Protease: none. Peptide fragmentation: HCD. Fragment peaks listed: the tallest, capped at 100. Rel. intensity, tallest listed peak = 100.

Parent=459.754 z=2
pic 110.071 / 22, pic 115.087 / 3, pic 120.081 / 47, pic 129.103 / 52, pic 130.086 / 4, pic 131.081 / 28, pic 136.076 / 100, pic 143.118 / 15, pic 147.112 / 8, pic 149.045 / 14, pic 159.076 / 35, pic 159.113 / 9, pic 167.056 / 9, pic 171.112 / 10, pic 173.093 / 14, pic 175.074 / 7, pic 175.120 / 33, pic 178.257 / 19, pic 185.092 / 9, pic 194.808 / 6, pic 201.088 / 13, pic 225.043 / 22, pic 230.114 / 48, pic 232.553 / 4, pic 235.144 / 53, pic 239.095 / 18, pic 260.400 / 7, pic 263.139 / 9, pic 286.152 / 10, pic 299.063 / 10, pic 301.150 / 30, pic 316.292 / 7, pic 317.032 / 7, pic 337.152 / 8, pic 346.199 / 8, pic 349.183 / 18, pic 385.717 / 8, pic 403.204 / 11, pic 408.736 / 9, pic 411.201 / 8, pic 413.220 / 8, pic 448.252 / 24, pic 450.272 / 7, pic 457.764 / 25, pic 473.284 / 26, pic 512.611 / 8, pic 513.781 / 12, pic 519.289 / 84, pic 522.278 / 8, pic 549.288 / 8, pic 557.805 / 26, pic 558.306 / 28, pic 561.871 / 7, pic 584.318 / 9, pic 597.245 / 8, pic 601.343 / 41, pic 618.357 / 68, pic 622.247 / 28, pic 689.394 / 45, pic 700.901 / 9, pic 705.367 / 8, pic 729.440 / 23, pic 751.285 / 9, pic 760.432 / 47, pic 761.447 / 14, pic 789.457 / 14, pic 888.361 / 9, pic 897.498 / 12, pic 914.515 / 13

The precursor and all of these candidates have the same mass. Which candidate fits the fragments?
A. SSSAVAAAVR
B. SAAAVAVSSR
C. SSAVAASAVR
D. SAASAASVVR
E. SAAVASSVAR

The answer is B. The b and y ion matches total 2 for A, 10 for B, 2 for C, 5 for D and 6 for E.

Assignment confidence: 99%
Fragment assignments:
mz,ion
131.08,a_2
159.08,b_2
175.12,y_1
230.11,b_3
301.15,b_4
349.18,y_3
448.25,y_4
519.29,y_5
618.36,y_6
689.39,y_7
760.43,y_8